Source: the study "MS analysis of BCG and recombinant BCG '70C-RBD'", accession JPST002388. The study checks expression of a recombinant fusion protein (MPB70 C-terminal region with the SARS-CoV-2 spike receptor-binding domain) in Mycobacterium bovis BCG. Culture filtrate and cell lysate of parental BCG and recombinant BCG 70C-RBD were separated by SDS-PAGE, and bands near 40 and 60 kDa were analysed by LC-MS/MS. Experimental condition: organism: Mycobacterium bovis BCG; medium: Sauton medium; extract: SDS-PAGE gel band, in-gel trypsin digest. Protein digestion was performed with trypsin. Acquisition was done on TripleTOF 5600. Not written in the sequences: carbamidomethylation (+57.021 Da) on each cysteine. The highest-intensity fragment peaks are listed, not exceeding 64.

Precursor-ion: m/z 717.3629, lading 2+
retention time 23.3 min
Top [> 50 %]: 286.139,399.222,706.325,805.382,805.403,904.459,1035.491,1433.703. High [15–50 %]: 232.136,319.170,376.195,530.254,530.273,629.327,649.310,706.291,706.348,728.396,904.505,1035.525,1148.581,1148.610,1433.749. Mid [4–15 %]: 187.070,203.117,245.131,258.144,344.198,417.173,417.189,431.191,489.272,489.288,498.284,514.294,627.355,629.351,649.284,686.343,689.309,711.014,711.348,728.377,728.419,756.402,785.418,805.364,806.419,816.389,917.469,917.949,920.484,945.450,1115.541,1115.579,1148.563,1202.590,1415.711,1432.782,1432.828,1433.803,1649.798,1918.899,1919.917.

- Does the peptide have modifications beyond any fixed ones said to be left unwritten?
  No modifications to list.

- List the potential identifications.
  #1 DAVLMVVGCLGSGR: 99%

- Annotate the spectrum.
  706.33 = y7 | 904.46 = y9 | 1433.70 = p | 1035.49 = y10 | 805.40 = y8 | 286.14 = b3 | 399.22 = b4 | 629.33 = b6 | 1148.58 = y11 | 649.31 = y6 | 728.40 = b7 | 530.25 = b5 | 376.20 = y4 | 319.17 = y3 | 232.14 = y2 | 187.07 = b2 | 258.14 = a3 | 245.13 = internal LM | 806.42 = y8 isotope | 489.27 = y5 | 785.42 = b8 | 344.20 = internal VLM | 1202.59 = b12 | 1115.54 = b11 | 945.45 = b9 | 689.31 = y7-NH3